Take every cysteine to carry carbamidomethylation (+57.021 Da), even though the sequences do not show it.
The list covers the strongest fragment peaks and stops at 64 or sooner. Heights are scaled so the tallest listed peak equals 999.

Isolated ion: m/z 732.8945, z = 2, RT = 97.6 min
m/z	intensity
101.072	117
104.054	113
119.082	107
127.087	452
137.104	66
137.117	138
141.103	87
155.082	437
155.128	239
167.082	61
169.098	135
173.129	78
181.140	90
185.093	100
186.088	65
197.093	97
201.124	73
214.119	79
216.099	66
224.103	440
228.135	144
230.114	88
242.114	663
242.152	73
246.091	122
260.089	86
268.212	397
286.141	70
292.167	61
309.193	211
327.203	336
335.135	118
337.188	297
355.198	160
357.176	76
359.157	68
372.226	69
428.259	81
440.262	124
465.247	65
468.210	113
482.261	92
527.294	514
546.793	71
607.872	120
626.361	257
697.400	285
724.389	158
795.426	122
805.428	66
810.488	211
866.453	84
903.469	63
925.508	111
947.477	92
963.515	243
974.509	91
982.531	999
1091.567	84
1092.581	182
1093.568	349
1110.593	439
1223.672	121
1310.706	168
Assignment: GPSLQGDLAVSGDIK(+8.01) [confident, 99%]
Theoretical neutral mass: 1463.7711 Da
Explained intensity: 75%
Cleavages seen: 12 of 14
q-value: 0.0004
Protein: Neuroblast differentiation-associated protein AHNAK (AHNAK, Q09666)
Taxon: Homo sapiens
Stretches of unproven order: G1-P2, G12-D13
Peak assignments: 101.072 -> immonium Q | 127.087 -> a2 | 137.117 -> y1-H2O | 155.082 -> b2 | 155.128 -> y1 | 167.082 -> int PS-H2O | 173.129 -> int SL-CO | 185.093 -> int PS | 186.088 -> int QG | 201.124 -> int SL | 214.119 -> a3 | 224.103 -> b3-H2O | 242.114 -> b3 | 242.152 -> int LQ | 260.089 -> int SGD | 268.212 -> y2 | 286.141 -> int GDL | 327.203 -> a4 | 337.188 -> b4-H2O | 355.198 -> b4 | 357.176 -> int GDLA | 359.157 -> int VSGD | 440.262 -> y4 | 465.247 -> b5-H2O | 527.294 -> y5 | 546.793 -> y11-H2O 2+ | 626.361 -> y6 | 697.400 -> y7 | 724.389 -> p-NH3 2+ | 810.488 -> y8 | 925.508 -> y9 | 982.531 -> y10 | 1092.581 -> y11-H2O | 1093.568 -> y11-NH3 | 1110.593 -> y11 | 1223.672 -> y12 | 1310.706 -> y13

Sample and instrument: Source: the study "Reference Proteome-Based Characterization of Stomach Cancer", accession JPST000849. Species: Homo sapiens. Sample details: strain: SNU-5; material: cells; health: stomach cancer; fraction: fraction 7. The protein sample was treated with trypsin for digestion. These are HCD spectra acquired on Q Exactive.